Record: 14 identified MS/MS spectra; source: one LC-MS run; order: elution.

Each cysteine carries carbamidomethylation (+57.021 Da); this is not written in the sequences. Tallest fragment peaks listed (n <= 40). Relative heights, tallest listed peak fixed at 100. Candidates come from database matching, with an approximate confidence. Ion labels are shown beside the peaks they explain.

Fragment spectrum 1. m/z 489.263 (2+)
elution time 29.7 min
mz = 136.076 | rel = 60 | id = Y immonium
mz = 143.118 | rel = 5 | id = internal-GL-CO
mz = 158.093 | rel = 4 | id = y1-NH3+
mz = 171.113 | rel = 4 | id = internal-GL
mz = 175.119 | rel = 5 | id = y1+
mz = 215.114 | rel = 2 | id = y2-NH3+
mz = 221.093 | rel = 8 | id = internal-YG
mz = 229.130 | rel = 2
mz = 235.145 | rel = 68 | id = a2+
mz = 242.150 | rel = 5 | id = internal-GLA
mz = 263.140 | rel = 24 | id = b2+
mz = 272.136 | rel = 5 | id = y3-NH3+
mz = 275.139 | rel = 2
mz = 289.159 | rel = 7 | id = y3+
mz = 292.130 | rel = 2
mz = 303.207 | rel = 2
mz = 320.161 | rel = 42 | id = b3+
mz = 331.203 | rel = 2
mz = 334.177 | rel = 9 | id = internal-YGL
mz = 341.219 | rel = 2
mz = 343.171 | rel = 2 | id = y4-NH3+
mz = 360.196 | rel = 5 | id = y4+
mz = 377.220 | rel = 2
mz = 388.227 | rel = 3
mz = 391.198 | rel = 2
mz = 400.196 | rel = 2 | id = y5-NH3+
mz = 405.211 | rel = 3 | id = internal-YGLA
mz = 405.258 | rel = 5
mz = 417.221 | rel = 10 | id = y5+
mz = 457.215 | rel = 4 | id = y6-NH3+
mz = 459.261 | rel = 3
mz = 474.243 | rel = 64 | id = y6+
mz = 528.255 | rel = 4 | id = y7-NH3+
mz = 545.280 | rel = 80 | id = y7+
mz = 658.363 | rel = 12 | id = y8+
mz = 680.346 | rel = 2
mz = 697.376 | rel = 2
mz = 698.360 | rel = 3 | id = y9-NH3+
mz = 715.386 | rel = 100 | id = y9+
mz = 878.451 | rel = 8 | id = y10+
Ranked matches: {"VYGLAGGAGGR": "very high, 99%"}
Monoisotopic mass: 976.5090 Da; Explained intensity: 95%; Source protein: KICSTOR complex protein kaptin (KPTN, Q9Y664); Residues: 28-38; Residues whose order the peaks leave open: none

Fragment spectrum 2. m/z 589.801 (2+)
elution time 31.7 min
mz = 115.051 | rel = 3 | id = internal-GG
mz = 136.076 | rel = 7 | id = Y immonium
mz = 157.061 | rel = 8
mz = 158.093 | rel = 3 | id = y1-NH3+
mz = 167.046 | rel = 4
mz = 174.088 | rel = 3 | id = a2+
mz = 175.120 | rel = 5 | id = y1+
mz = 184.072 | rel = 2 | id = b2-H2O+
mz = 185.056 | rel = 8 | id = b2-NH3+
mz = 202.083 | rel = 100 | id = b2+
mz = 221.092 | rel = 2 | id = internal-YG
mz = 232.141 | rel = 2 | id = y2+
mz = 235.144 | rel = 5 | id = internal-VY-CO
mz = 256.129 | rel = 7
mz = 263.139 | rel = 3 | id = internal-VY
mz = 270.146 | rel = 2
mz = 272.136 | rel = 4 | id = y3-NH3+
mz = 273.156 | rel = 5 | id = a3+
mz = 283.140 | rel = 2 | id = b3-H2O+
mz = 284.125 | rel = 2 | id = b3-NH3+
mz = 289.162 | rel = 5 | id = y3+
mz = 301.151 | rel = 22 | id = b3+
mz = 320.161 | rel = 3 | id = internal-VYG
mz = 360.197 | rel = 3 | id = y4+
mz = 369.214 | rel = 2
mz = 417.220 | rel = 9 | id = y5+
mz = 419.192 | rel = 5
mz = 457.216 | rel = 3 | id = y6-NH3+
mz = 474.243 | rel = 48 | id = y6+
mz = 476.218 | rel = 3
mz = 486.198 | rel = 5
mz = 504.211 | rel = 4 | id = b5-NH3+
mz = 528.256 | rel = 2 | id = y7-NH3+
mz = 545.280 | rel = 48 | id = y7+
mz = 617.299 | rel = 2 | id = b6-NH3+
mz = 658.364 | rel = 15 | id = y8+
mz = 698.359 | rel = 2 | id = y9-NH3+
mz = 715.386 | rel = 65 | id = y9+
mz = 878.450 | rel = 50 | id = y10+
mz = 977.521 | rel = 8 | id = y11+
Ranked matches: {"SNVYGLAGGAGGR": "very high, 99%"}
Monoisotopic mass: 1177.5840 Da; Explained intensity: 93%; Source protein: KICSTOR complex protein kaptin (KPTN, Q9Y664); Residues: 26-38; Residues whose order the peaks leave open: S1-N2

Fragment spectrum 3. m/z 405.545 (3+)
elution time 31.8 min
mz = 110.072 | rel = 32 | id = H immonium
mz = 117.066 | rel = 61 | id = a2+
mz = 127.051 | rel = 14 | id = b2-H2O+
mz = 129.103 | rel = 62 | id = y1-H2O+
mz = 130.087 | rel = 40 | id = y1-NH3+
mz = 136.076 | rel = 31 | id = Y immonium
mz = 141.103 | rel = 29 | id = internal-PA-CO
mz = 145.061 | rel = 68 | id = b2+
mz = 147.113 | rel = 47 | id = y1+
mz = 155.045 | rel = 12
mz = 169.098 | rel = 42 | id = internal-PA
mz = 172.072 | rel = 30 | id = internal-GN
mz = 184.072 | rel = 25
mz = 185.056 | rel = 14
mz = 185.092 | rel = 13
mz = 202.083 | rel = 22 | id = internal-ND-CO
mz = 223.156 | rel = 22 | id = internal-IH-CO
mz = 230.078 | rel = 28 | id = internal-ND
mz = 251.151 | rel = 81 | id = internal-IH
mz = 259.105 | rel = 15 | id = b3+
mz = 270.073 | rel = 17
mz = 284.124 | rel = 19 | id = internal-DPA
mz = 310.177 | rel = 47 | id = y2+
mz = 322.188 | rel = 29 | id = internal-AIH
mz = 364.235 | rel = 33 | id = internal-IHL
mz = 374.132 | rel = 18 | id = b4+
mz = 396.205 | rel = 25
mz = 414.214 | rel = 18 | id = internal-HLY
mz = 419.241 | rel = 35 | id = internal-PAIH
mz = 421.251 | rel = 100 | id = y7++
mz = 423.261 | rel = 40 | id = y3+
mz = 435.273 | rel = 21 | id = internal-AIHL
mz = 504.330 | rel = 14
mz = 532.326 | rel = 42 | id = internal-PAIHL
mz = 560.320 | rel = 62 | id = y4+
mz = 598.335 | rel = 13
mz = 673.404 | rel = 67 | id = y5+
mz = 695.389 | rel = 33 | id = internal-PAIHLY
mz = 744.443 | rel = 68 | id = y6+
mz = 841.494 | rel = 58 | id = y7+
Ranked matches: {"SGNDPAIHLYK": "very high, 99%"}
Monoisotopic mass: 1213.6091 Da; Explained intensity: 91%; Source protein: KICSTOR complex protein kaptin (KPTN, Q9Y664); Residues: 164-174; Residues whose order the peaks leave open: S1-G2

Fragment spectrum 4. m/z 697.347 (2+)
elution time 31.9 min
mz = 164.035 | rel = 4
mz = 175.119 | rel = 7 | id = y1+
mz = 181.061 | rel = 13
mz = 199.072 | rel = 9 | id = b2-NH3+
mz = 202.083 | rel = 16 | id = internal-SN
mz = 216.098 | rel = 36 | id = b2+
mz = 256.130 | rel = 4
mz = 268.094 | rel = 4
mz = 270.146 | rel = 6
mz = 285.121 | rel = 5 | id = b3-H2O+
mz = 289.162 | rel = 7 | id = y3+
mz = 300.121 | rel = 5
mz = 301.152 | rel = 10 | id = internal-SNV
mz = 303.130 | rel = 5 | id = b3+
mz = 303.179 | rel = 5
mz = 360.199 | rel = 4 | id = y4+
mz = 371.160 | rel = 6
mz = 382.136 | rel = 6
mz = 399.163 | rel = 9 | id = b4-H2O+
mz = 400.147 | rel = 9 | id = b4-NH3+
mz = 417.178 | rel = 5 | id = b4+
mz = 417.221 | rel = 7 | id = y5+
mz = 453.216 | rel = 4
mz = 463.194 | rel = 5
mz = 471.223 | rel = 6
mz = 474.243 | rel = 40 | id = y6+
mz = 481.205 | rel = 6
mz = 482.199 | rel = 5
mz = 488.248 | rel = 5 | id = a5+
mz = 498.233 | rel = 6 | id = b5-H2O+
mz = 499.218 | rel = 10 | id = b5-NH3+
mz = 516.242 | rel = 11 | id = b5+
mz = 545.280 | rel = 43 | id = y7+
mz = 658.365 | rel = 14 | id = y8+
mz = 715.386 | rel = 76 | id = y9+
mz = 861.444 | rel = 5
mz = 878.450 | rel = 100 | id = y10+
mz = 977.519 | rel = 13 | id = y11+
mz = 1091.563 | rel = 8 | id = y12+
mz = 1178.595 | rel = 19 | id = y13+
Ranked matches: {"SQSNVYGLAGGAGGR": "very high, 99%"}
Monoisotopic mass: 1392.6746 Da; Explained intensity: 85%; Source protein: KICSTOR complex protein kaptin (KPTN, Q9Y664); Residues: 24-38; Residues whose order the peaks leave open: S1-Q2

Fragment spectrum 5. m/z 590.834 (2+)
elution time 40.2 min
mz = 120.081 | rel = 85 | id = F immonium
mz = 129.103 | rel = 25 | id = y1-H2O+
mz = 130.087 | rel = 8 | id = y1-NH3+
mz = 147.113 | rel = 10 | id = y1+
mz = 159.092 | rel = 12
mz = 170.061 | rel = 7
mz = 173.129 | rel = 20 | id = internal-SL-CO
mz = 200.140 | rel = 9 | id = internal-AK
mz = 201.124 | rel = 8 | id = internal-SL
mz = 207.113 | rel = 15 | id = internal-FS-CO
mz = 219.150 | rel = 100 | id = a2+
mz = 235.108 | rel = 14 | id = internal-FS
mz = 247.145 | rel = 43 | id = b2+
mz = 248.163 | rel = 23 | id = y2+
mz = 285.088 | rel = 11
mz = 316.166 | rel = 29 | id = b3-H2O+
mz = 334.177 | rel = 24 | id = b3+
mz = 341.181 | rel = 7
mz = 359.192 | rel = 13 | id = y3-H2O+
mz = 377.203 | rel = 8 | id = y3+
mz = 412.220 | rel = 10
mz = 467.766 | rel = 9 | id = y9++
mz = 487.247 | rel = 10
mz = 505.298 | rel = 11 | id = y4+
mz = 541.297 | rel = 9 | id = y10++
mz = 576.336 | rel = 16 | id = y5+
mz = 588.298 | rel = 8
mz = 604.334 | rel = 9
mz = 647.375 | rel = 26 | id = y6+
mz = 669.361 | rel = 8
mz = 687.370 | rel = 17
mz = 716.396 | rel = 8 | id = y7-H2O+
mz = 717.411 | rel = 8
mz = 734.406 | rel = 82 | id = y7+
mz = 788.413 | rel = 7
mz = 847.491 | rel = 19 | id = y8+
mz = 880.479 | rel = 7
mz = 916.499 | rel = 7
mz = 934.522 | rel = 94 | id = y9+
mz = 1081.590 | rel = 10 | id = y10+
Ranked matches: {"VFSLSAAKETK": "very high, 99%"}
Monoisotopic mass: 1179.6499 Da; Explained intensity: 85%; Source protein: KICSTOR complex protein kaptin (KPTN, Q9Y664); Residues: 255-265; Residues whose order the peaks leave open: none

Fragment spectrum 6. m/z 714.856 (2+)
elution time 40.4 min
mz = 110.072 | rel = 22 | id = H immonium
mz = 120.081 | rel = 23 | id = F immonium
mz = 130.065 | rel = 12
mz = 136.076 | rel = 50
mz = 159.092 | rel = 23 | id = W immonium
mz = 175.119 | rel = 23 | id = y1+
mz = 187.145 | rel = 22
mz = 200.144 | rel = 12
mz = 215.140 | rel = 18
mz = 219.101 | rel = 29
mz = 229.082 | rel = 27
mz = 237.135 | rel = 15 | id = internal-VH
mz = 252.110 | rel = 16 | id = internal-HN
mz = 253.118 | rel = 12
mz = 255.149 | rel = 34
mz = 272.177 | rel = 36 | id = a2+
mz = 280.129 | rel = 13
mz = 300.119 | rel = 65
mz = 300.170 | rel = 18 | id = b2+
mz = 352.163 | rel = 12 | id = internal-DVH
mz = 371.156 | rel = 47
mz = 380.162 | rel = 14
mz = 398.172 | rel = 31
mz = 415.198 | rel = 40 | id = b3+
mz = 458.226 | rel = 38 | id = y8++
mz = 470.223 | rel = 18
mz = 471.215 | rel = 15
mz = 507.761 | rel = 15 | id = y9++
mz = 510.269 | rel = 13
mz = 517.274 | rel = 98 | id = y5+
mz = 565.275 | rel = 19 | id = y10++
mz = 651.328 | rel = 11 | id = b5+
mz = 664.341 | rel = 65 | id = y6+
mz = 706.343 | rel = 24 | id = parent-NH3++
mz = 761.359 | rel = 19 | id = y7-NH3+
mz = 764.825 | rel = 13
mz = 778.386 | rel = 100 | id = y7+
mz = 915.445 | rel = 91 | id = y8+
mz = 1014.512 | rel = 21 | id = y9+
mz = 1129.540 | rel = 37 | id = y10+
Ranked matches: {"WLDVHNFPGTSR": "very high, 99%"}
Monoisotopic mass: 1427.6946 Da; Explained intensity: 63%; Source protein: KICSTOR complex protein kaptin (KPTN, Q9Y664); Residues: 203-214; Residues whose order the peaks leave open: W1-L2, P8-S11

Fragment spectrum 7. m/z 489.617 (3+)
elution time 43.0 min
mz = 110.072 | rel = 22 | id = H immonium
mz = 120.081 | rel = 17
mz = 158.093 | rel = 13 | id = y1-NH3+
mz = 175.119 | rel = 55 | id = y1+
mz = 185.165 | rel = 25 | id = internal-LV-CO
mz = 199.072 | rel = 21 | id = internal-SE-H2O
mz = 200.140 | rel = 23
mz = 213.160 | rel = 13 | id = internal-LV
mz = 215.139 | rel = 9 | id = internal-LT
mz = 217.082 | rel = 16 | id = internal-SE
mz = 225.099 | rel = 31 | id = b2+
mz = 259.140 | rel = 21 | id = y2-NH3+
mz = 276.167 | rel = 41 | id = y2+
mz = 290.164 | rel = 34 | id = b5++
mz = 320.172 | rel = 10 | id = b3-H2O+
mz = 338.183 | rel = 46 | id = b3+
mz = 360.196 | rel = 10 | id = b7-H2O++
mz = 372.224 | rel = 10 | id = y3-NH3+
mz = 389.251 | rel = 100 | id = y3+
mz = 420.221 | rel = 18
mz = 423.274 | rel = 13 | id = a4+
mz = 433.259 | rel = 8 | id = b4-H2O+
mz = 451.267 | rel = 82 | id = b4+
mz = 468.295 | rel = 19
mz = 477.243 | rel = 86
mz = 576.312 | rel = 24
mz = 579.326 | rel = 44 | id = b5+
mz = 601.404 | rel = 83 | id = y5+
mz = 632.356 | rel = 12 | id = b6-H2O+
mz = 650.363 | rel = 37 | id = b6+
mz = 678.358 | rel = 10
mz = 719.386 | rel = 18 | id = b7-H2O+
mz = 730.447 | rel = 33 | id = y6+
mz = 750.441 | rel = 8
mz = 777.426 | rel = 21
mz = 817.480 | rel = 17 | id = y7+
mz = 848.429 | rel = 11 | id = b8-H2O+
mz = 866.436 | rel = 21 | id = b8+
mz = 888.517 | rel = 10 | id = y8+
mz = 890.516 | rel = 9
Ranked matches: {"HSLIQASELVLTR": "very high, 99%"}
Monoisotopic mass: 1465.8253 Da; Explained intensity: 79%; Source protein: KICSTOR complex protein kaptin (KPTN, Q9Y664); Residues: 395-407; Residues whose order the peaks leave open: H1-S2, L9-V10

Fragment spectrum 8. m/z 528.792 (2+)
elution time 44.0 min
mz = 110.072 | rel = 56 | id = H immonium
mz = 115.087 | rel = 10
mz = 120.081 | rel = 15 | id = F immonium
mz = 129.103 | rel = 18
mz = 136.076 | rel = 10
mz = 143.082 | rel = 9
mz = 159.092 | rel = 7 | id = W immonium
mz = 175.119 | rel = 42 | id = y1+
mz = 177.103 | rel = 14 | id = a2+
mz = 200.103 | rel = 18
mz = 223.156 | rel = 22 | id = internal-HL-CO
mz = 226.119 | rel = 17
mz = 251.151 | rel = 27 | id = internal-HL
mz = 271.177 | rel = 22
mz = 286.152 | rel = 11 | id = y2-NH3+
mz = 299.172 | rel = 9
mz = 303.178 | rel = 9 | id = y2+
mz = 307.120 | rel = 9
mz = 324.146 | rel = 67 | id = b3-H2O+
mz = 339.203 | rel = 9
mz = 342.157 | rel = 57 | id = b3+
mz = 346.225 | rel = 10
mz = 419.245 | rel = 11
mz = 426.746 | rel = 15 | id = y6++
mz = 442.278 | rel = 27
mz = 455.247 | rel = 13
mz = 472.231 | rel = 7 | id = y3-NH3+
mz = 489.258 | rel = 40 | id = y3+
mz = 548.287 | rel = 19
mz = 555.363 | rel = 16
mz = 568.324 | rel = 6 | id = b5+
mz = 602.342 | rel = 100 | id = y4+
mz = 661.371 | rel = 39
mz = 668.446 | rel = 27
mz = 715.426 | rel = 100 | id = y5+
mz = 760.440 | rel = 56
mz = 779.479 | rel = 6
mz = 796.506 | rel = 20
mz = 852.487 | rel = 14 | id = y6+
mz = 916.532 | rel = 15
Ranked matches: {"GFHLLWQR": "very high, 99%"}
Monoisotopic mass: 1055.5665 Da; Explained intensity: 61%; Source protein: KICSTOR complex protein kaptin (KPTN, Q9Y664); Residues: 353-360; Residues whose order the peaks leave open: G1-F2

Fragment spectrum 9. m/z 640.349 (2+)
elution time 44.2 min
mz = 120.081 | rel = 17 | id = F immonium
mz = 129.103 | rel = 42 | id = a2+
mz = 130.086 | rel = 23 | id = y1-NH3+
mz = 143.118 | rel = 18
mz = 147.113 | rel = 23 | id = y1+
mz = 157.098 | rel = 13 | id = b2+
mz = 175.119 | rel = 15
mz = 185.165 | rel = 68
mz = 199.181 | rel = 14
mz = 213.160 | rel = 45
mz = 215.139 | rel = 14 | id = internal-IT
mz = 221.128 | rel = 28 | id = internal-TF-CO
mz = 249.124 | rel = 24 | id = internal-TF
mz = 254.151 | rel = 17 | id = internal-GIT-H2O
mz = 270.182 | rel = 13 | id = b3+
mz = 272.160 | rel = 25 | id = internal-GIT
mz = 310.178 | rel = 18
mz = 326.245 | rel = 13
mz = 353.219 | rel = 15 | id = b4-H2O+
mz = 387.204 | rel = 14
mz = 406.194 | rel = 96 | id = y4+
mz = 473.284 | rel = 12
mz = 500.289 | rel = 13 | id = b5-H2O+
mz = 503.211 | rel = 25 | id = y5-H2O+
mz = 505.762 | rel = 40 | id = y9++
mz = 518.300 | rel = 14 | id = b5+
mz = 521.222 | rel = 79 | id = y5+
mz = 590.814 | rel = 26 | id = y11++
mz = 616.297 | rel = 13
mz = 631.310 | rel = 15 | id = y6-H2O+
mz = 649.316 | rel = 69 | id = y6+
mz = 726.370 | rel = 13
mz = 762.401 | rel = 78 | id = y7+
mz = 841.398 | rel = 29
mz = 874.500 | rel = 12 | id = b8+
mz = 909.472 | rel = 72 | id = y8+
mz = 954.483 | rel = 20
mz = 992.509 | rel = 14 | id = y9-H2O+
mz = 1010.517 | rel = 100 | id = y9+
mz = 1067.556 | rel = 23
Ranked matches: {"VGITFIKDSGDK": "very high, 99%"}
Monoisotopic mass: 1278.6820 Da; Explained intensity: 74%; Source protein: KICSTOR complex protein kaptin (KPTN, Q9Y664); Residues: 97-108; Residues whose order the peaks leave open: S9-D11

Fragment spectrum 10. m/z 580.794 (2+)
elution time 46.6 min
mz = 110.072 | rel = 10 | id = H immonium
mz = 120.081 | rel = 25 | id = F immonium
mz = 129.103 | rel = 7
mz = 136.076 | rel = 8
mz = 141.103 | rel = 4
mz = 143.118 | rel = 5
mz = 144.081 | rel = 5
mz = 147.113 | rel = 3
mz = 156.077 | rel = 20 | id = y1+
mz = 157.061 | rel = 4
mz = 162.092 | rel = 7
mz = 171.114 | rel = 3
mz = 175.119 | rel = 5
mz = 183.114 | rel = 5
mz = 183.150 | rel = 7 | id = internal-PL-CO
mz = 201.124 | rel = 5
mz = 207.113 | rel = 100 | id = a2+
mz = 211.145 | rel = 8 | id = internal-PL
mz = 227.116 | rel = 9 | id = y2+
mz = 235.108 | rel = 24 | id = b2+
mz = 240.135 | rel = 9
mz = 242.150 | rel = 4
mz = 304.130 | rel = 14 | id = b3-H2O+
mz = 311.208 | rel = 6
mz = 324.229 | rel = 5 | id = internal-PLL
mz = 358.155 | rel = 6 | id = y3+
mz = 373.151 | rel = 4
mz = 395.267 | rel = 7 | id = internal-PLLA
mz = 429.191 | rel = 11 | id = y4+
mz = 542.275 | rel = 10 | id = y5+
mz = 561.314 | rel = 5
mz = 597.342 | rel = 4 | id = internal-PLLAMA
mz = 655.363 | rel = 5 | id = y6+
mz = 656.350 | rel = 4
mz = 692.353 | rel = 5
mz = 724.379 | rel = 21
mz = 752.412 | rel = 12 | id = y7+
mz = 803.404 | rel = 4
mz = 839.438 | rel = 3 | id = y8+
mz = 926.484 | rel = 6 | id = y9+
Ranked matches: {"SFSSPLLAMAH": "very high, 99%"}
Monoisotopic mass: 1159.5696 Da; Explained intensity: 70%; Source protein: KICSTOR complex protein kaptin (KPTN, Q9Y664); Residues: 361-371; Residues whose order the peaks leave open: S1-F2

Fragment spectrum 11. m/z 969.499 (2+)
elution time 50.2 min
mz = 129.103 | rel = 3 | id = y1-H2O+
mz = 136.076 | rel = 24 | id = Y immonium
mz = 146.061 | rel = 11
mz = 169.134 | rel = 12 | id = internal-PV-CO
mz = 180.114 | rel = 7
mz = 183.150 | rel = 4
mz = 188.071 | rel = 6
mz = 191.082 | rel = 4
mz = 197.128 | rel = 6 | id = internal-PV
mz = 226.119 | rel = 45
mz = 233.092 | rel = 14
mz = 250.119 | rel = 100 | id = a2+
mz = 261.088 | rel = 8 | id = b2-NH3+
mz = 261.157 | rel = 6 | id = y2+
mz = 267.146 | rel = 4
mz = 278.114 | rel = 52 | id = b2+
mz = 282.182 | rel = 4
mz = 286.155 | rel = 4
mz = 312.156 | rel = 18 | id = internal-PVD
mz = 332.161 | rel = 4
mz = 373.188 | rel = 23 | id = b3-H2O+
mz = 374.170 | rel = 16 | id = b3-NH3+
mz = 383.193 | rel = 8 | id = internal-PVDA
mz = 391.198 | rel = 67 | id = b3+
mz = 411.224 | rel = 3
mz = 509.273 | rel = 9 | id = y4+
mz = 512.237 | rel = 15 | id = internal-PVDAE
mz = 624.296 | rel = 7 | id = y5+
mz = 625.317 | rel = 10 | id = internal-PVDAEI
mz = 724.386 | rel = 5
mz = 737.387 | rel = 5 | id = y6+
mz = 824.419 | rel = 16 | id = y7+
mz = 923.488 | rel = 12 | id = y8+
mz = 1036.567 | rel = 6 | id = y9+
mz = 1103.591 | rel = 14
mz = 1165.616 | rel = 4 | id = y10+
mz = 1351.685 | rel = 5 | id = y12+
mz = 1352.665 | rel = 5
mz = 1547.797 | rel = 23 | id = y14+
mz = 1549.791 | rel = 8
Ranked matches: {"NYIPVDAEIVSIDTFNK": "very high, 99%"}
Monoisotopic mass: 1936.9782 Da; Explained intensity: 76%; Source protein: KICSTOR complex protein kaptin (KPTN, Q9Y664); Residues: 72-88; Residues whose order the peaks leave open: N1-Y2, P4-V5, D6-A7, T14-F15, N16-K17

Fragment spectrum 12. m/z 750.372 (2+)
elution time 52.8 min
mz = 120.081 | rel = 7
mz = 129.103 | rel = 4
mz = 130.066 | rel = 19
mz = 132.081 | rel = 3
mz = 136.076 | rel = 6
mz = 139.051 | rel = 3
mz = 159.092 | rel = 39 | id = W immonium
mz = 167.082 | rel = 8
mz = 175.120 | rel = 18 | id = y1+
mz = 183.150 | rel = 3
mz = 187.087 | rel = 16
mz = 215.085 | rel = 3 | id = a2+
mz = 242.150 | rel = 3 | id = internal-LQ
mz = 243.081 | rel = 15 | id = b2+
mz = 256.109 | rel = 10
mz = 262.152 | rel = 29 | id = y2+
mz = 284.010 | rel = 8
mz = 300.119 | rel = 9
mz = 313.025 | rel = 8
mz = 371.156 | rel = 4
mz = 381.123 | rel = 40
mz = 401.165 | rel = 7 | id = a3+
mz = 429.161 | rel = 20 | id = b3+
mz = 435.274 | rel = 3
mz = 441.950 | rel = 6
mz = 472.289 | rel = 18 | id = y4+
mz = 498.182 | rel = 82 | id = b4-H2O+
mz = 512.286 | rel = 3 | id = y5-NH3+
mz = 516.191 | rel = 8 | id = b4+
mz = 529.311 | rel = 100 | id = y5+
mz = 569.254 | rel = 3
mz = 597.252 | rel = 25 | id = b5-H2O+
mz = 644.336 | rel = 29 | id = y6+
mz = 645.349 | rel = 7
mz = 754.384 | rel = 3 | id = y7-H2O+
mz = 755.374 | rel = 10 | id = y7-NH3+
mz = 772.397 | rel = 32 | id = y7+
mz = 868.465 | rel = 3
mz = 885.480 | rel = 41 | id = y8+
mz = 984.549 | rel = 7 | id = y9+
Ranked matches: {"[Gln->pyro-Glu]-QMWSVLQDGPISR": "very high, 99%"}
Monoisotopic mass: 1498.7238 Da; Explained intensity: 74%; Source protein: KICSTOR complex protein kaptin (KPTN, Q9Y664); Residues: 240-252; Residues whose order the peaks leave open: Q1-M2, P10-I11

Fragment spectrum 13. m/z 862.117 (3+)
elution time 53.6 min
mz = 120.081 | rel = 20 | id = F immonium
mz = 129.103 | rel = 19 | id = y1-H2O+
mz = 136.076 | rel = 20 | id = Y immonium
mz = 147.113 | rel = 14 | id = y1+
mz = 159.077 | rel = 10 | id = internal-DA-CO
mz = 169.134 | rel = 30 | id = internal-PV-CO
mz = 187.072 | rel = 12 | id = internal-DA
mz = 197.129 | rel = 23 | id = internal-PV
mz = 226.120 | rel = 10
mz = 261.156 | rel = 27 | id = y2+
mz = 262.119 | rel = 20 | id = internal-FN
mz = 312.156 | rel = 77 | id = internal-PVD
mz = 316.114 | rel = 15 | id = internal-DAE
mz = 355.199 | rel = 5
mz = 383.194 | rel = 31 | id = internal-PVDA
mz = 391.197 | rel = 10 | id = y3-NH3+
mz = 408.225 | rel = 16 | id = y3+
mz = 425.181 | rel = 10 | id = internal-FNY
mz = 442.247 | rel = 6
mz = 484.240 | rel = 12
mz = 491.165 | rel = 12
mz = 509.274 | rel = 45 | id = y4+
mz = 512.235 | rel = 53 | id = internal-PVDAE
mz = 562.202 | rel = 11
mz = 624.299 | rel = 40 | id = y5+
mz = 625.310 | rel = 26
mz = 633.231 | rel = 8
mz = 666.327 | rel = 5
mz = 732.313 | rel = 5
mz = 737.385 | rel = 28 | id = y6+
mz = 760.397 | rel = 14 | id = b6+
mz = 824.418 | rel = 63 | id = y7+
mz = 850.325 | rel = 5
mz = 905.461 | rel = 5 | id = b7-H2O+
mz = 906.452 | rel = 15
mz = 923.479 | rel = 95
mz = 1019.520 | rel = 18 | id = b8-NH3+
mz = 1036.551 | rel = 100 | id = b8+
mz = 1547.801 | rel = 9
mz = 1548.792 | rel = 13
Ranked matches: {"KELQFNYIPVDAEIVSIDTFNK picked at isotope +1": "high, 90%"}
Monoisotopic mass: 2582.3268 Da; Explained intensity: 75%; Source protein: KICSTOR complex protein kaptin (KPTN, Q9Y664); Residues: 67-88; Residues whose order the peaks leave open: K1-N6, Y7-I8, P9-V15

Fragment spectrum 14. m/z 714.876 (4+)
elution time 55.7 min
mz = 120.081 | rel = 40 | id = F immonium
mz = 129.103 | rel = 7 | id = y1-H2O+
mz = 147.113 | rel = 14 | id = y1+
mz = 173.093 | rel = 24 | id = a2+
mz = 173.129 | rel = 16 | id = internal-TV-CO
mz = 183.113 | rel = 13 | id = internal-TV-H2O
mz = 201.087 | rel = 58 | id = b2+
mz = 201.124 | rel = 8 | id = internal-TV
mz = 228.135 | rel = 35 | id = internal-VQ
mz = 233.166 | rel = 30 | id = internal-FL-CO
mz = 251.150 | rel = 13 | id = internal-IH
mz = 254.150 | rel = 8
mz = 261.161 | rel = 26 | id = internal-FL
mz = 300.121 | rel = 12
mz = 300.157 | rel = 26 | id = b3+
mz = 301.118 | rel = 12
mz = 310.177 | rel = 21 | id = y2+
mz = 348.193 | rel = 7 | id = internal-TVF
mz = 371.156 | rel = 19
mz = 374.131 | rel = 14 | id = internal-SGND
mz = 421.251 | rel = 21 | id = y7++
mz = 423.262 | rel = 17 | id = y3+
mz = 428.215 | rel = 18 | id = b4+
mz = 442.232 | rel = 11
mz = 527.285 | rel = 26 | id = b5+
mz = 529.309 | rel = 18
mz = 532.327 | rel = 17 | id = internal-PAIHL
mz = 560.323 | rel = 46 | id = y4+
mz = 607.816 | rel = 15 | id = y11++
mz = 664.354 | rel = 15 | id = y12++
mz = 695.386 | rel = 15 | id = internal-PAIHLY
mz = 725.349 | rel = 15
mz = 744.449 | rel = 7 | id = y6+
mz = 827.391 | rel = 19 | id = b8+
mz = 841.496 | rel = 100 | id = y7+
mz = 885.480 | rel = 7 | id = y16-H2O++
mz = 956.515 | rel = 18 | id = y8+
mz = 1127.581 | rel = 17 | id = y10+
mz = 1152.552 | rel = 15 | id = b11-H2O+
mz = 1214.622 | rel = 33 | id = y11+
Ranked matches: {"AEVQVGDQLETVFLLSGNDPAIHLYK": "very high, 99%"}
Monoisotopic mass: 2855.4705 Da; Explained intensity: 89%; Source protein: KICSTOR complex protein kaptin (KPTN, Q9Y664); Residues: 149-174; Residues whose order the peaks leave open: A1-E2, G6-Q8, L9-L14, G17-N18, A21-I22

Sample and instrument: Species: Homo sapiens. Fragmentation: HCD.